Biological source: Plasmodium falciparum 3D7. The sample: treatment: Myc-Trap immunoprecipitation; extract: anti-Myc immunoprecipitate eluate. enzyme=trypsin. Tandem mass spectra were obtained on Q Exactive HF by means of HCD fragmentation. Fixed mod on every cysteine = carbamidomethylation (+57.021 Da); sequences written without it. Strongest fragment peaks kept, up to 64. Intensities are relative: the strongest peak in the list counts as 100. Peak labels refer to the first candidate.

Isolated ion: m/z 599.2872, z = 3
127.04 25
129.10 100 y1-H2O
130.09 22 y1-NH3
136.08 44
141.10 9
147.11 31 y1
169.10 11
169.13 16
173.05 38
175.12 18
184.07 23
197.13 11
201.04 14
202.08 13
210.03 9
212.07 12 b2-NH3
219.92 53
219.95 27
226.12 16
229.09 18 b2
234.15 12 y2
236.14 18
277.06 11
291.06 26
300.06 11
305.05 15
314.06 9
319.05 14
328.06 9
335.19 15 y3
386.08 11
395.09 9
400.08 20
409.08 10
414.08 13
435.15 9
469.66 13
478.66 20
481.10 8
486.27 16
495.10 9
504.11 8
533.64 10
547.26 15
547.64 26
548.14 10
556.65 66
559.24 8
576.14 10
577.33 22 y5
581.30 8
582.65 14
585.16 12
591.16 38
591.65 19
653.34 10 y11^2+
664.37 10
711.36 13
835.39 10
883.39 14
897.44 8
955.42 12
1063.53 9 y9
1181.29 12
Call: NNFDKNDENKLETSK
Confidence: 90%
PTMs: none; Calculated monoisotopic mass: 1794.8384 Da; Precursor error: +0.8 ppm; Intensity explained: 22%; Backbone bonds with an ion: 7 of 14; Protein match: 26S proteasome regulatory subunit RPN10, putative (PF3D7_0807800, Q8IAR6); Protein's organism: Plasmodium falciparum; Neutral mass: 1794.840 Da; Order taken from the database: F3-D4, K5-N6, D7-K10, L11-E12